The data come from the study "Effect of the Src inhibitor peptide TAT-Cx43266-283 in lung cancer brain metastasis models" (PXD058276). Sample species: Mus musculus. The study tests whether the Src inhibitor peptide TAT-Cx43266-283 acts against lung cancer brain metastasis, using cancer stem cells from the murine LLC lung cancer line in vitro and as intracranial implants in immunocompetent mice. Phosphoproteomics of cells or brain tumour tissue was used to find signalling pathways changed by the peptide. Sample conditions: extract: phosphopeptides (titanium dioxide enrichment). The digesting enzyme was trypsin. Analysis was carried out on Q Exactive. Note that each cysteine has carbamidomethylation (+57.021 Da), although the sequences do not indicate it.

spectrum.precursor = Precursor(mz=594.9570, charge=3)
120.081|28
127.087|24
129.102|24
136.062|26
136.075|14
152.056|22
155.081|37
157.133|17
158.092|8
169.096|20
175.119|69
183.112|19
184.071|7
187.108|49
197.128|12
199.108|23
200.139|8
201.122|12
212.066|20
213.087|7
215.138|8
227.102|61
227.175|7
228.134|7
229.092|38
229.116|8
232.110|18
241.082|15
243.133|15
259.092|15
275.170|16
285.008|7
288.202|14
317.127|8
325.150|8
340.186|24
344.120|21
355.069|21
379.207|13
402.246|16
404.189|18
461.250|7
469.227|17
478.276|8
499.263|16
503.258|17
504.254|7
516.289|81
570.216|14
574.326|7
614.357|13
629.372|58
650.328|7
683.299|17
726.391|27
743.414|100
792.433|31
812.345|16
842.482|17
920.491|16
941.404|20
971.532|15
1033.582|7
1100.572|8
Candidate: NNDPELEEVNLNNIR - 99%
PTMs: none
Formula: C73H119N23O29
Precursor mass error: -2.9 ppm
Matched intensity: 57%
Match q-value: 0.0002
Source protein: Tropomodulin-1 (Tmod1, P49813)
Neutral mass: 1781.849 Da
Peak labels: {"y_1-NH3+": 158.092, "y_1+": 175.119, "int. PE-CO": 199.108, "int. NL-CO": 200.139, "b_2-NH3+": 212.066, "int. DP": 213.087, "int. EL-CO": 215.138, "int. PE": 227.102, "int. NL": 228.134, "b_2+": 229.092, "int. EE-H2O": 241.082, "int. EL": 243.133, "int. EE": 259.092, "y_2+": 288.202, "int. PEL": 340.186, "b_3+": 344.120, "y_3+": 402.246, "int. PELE": 469.227, "y_4-NH3+": 499.263, "y_4+": 516.289, "b_5+": 570.216, "y_5+": 629.372, "b_6+": 683.299, "y_6-NH3+": 726.391, "y_6+": 743.414, "b_7+": 812.345, "y_7+": 842.482, "y_8+": 971.532, "y_9+": 1100.572}